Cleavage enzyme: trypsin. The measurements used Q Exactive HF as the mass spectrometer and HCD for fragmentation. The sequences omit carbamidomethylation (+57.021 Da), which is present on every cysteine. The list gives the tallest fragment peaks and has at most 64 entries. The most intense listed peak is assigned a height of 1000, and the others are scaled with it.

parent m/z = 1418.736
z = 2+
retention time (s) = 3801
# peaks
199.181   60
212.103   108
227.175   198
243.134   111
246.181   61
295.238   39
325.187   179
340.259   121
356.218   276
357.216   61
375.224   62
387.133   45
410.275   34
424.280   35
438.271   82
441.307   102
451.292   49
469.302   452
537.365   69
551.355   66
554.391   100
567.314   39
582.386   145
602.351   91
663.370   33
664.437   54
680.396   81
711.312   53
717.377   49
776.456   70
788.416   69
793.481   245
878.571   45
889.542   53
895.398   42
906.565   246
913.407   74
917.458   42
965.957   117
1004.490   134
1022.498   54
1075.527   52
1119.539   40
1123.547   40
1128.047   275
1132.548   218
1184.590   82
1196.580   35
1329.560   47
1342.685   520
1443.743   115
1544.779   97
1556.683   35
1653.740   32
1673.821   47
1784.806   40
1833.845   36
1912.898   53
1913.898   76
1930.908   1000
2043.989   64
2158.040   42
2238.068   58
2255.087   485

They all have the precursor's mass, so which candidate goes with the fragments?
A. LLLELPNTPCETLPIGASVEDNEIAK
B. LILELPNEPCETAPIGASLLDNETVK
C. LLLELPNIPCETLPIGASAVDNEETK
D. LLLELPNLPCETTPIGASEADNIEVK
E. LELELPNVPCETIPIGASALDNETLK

Option D. Matches (b and y ions) = 16 for A, 12 for B, 18 for C, 28 for D and 2 for E.

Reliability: 99%
Peak assignments: 199.18 a2; 212.10 PN internal; 227.18 b2; 243.13 LE internal; 246.18 y2; 325.19 LPN internal; 340.26 b3; 356.22 LLE internal; 357.22 y3-H2O; 375.22 y3; 387.13 PCE internal; 438.27 LPNL internal; 441.31 a4; 451.29 b4-H2O; 469.30 b4; 554.39 a5; 582.39 b5; 602.35 y5; 711.31 PNLPCE internal; 717.38 y6; 776.46 b7-NH3; 788.42 y7; 793.48 b7; 878.57 a8; 889.54 b8-NH3; 906.57 b8; 917.46 y8; 965.96 y18++; 1004.49 y9; 1022.50 y19++; 1075.53 y10; 1119.54 y21-NH3++; 1128.05 y21++; 1132.55 y11; 1184.59 y22++; 1342.69 y13; 1443.74 y14; 1544.78 y15; 1673.82 y16; 1833.85 y17; 1912.90 y18-H2O; 1913.90 y18-H2O 13C; 1930.91 y18; 2043.99 y19; 2158.04 y20; 2238.07 y21-NH3; 2255.09 y21